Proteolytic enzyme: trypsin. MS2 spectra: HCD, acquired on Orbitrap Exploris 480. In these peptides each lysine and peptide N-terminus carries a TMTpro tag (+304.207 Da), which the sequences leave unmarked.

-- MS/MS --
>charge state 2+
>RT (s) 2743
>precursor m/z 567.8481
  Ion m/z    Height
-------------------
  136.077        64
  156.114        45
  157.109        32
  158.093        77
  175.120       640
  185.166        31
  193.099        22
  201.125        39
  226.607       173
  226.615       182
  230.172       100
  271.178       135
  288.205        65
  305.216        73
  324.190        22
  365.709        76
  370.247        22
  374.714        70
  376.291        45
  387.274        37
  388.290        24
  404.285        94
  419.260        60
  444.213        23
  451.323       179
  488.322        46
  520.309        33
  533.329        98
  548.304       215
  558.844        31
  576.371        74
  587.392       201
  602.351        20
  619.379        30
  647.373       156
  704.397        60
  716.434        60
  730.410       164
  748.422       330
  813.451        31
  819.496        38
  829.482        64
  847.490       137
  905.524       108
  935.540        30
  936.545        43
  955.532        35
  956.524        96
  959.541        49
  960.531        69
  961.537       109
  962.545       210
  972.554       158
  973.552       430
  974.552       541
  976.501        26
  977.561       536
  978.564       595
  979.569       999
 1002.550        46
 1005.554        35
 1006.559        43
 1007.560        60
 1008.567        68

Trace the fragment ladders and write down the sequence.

At charge 2+, a precursor m/z of 567.8481 gives a neutral mass of 1133.682 Da.

y ladder as read from the C-terminus, with water plus a proton (19.018) as the base:
y1 175.120: +156.102 = R
y2 288.205: +113.085 = L/I
y3 387.274: +99.069 = V
y4 488.322: +101.048 = T
y5 587.392: +99.070 = V
y6 716.434: +129.042 = E
From the last y ion to the intact peptide (MH+): 418.25 = N with the terminal +304.21

b ladder from the N-terminus, baseline proton = 1.007:
b1 419.260: +418.253 = N with the terminal +304.21
b2 548.304: +129.044 = E
b3 647.373: +99.069 = V
b4 748.422: +101.049 = T
b5 847.490: +99.068 = V
Step from the last b ion to MH+ less water: 269.19 = possibly L/I + R (order not shown)

We match the spectrum to NEVTVLR, calculated mass 1133.673 Da. Caveat: nothing in these steps tells L from I.

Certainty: confident, 99%
Peak assignments:
175.120  y1
748.422  b4
548.304  b2
587.392  y5
730.410  b4-H2O
647.373  b3
847.490  b5
271.178  y2-NH3
158.093  y1-NH3
305.216  intact tag
288.205  y2
829.482  b5-H2O
419.260  b1
716.434  y6
488.322  y4
819.496  a5
387.274  y3
520.309  a2
157.109  y1-H2O
558.844  p-H2O²⁺
619.379  a3
370.247  y3-NH3